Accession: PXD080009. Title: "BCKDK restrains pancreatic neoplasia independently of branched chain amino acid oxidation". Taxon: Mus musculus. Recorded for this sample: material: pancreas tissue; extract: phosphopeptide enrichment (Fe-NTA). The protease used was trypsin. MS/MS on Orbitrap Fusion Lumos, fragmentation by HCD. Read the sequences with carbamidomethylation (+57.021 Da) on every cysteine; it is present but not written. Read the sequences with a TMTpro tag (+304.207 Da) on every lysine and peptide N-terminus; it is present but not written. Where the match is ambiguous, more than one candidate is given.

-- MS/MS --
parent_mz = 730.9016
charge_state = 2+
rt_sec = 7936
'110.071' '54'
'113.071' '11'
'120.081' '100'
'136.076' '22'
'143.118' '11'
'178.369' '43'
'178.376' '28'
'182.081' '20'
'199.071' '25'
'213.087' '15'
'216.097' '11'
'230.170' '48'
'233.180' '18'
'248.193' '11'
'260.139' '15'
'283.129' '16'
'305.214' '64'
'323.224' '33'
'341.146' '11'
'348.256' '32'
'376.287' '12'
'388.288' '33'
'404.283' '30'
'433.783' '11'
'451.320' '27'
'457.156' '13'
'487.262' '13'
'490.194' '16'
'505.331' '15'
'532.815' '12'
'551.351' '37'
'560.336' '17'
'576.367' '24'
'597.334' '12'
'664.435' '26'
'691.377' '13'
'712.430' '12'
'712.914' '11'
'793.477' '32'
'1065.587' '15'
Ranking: {"VFLESQGITY": "99%"}
Modifications: only the fixed ones
Elemental formula: C62[13C]7H106N12[15N]2O20
Calculated monoisotopic mass: 1459.7883 Da
Precursor mass error: +0.2 ppm
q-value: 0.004
Protein: Carboxypeptidase A2 (Cpa2, Q504N0)
Organism: Mus musculus
Measured neutral mass: 1459.789 Da
Specificity: one end was not made by the enzyme
Residues the ladder does not order: S5-G7
Matched peaks:
- 120.081: imm(F)
- 136.076: imm(Y)
- 182.081: y1
- 283.129: y2
- 305.214: whole tag
- 376.287: a1
- 404.283: b1
- 551.351: b2
- 664.435: b3
- 793.477: b4
- 1065.587: b7